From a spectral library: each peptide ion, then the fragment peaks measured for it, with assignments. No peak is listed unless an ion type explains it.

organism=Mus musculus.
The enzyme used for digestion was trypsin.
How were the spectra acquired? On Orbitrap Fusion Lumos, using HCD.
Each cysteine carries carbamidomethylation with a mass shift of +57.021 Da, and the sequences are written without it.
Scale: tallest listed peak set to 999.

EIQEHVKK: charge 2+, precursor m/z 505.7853
```text
129.1017   382 "y1-H2O"
130.0858   240 "y1-NH3"
147.1123   398 "y1"
209.1395   63 "int. HV-CO"
215.1389   999 "a2"
225.1237   141 "b2-H2O"
237.1339   167 "int. HV"
243.1353   69 "b2"
267.1096   71 "int. EH"
275.2077   306 "y2"
353.1800   146 "b3-H2O"
365.2276   82 "int. HVK"
366.1782   135 "int. EHV"
374.2761   168 "y3"
375.7185   114 "y6-H2O^2"
376.2083   256 "y6-NH3^2"
395.1677   175 "int. QEH"
441.2618   90 "y7^2"
482.2282   59 "b4-H2O"
496.7775   572 "parent-H2O^2"
511.3358   310 "y4"
619.2857   268 "b5-H2O"
637.2968   94 "b5"
640.3771   322 "y5"
718.3602   76 "b6-H2O"
736.3519   81 "b6"
750.4245   200 "y6-H2O"
751.4125   282 "y6-NH3"
768.4377   487 "y6"
864.4563   100 "b7"
```
Est. probability: 0.99

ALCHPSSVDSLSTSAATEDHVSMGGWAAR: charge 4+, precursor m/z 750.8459
```text
133.0444   89 "imm. C(cam)"
157.1340   151 "a2"
175.1190   419 "y1"
454.2262   180 "a4"
482.2206   169 "b4"
486.2212   81 "int. PSSVD"
518.7376   119 "b10-H2O^2"
527.7350   86 "b10^2"
617.3205   261 "y6"
708.8275   108 "y13^2"
735.3315   114 "b7-H2O"
744.3381   169 "y14^2"
748.3484   213 "y7"
753.3382   135 "b7"
779.8571   130 "y15^2"
814.3662   99 "b24^3"
834.3849   99 "b8-H2O"
835.3869   999 "y8"
873.8876   89 "y17^2"
917.4155   143 "y18^2"
934.4532   377 "y9"
967.4189   187 "b9"
1036.4404   315 "b10-H2O"
1054.4565   312 "b10"
1071.5098   342 "y10"
1186.5454   185 "y11"
1315.5646   160 "y12"
1416.6069   143 "y13"
```
Est. probability: 0.99

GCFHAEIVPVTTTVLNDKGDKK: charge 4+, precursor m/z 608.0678
```text
129.1022   178 "y1-H2O"
130.0863   88 "y1-NH3"
147.1128   130 "y1"
169.1337   603 "int. VP-CO"
173.1288   69 "int. VT-CO"
175.1084   73 "int. TT-CO"
185.0923   65 "int. TT-H2O"
197.1288   286 "int. VP"
201.1238   64 "int. VT"
203.1031   67 "int. TT"
275.2088   247 "y2"
298.1783   132 "int. PVT"
429.2476   52 "y4-H2O"
447.2589   105 "y4"
474.1956   79 "a4"
500.2751   80 "y9-NH3^2"
502.1902   124 "b4"
505.9543   166 "y14^3"
559.3163   111 "y10^2"
573.2277   211 "b5"
575.3553   168 "y5"
609.8447   116 "y11^2"
651.3550   66 "y12-H2O^2"
660.3649   384 "y12^2"
674.2788   92 "a6"
690.3814   74 "y6"
702.2699   808 "b6"
709.9001   131 "y13^2"
749.4197   89 "y14-H2O^2"
758.4237   380 "y14^2"
787.3649   252 "a7"
804.4249   242 "y7"
815.3544   999 "b7"
886.4259   65 "a8"
914.4208   429 "b8"
917.5072   399 "y8"
1016.5775   216 "y9"
1117.6235   206 "y10"
1218.6655   141 "y11"
1319.7147   212 "y12"
```
Est. probability: 0.99

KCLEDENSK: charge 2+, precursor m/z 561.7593
```text
129.1017   999 "y1-H2O"
130.0852   131 "y1-NH3"
147.1117   169 "y1"
234.1441   274 "y2"
289.1366   158 "b2"
348.1909   180 "y3"
477.2312   219 "y4"
553.2474   307 "parent-NH3^2"
592.2545   226 "y5"
646.2862   166 "b5"
721.3034   238 "y6"
834.3814   591 "y7"
976.3975   170 "b8"
994.4102   875 "y8"
```
Est. probability: 0.99

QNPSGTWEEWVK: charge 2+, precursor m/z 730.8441
```text
129.1016   253 "y1-H2O"
130.0856   95 "y1-NH3"
147.1123   210 "y1"
159.0910   203 "imm. W"
225.0980   291 "b2-H2O"
226.0819   319 "b2-NH3"
243.1095   262 "b2"
246.1816   148 "y2"
343.1634   94 "int. PSGT"
432.2614   185 "y3"
561.3034   204 "y4"
600.7899   87 "y10-H2O^2"
609.7953   235 "y10^2"
658.2869   107 "int. PSGTWE"
876.4227   280 "y6"
977.4737   146 "y7"
1011.4242   127 "b9-H2O"
1034.4969   405 "y8"
1121.5281   430 "y9"
1200.5701   88 "y10-H2O"
1218.5792   999 "y10"
```
Est. probability: 0.99

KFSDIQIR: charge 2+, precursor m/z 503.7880
```text
120.0806   55 "imm. F"
158.0924   19 "y1-NH3"
175.1190   88 "y1"
242.1505   17 "int. IQ"
248.1763   19 "a2"
258.1604   41 "b2-H2O"
259.1450   31 "b2-NH3"
271.1773   25 "y2-NH3"
276.1714   42 "b2"
288.2041   21 "y2"
316.1520   14 "int. SDI"
350.1360   25 "int. FSD"
399.2352   25 "y3-NH3"
416.2624   44 "y3"
444.2109   23 "int. SDIQ"
461.2072   11 "b4-NH3"
463.2201   11 "int. FSDI"
478.2292   23 "b4"
494.7849   35 "parent-H2O^2"
495.2769   92 "parent-NH3^2"
529.3478   334 "y4"
644.3738   105 "y5"
713.3932   25 "y6-H2O"
714.3795   10 "y6-NH3"
719.3713   10 "b6"
731.4067   871 "y6"
860.4623   49 "y7-H2O"
861.4487   22 "y7-NH3"
878.4733   999 "y7"
```
Est. probability: 0.99